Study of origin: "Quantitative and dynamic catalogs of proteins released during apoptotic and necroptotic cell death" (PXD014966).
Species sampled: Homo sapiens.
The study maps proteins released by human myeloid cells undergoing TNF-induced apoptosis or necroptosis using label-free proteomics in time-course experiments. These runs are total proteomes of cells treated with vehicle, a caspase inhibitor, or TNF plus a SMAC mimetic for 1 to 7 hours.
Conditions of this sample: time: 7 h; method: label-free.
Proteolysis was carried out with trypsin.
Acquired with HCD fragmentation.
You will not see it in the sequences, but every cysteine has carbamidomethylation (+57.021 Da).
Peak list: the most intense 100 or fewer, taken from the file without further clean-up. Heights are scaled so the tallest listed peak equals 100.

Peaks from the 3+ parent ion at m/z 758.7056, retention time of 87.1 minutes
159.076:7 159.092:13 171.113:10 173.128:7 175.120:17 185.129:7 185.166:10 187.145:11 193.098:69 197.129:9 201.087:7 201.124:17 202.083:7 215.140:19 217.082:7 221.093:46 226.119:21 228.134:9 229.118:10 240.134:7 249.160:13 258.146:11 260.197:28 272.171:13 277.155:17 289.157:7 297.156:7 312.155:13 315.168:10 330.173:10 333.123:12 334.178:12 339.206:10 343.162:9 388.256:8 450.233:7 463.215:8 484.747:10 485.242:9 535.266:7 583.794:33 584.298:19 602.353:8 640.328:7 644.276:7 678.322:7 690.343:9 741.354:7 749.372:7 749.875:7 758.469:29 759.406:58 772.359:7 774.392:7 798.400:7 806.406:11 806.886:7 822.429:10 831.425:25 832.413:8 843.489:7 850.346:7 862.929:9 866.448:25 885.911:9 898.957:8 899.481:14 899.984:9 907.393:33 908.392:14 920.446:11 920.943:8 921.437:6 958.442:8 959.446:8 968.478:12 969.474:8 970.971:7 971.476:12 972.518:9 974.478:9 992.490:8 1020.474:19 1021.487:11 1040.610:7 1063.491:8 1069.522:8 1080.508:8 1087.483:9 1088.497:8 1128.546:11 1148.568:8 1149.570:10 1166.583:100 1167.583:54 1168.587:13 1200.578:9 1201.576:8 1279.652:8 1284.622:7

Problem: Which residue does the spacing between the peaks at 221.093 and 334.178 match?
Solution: The match is leucine or isoleucine (L/I): gap 113.085, residue mass 113.084.

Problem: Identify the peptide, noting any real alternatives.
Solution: GYLTDLNSMIPTHGGDINDIK, confident

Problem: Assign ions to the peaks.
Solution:
mz,ion
193.098,a2
221.093,b2
260.197,y2
297.156,int(LNS-H2O)
315.168,int(LNS)
333.123,int(NSM)
334.178,b3
343.162,int(DLN)
484.747,y9²⁺
535.266,y10²⁺
583.794,y11²⁺
584.298,y11²⁺ M+1
602.353,y5
640.328,y12²⁺
749.372,y14²⁺
749.875,y14²⁺ M+1
774.392,y7
806.406,y15²⁺
831.425,y8
862.929,y16²⁺
920.446,y17²⁺
920.943,y17²⁺ M+1
921.437,y17²⁺ M+2
968.478,y9
969.474,y9 M+1
970.971,y18²⁺
971.476,y18²⁺ M+1
1069.522,y10
1148.568,y11-H2O
1149.570,y11-NH3
1166.583,y11
1167.583,y11 M+1
1168.587,y11 M+2
1279.652,y12

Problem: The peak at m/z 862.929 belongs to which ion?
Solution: For m/z 862.929, the assignment is y16²⁺: the last 16 residues (LNSMIPTHGGDINDIK), charge 2+.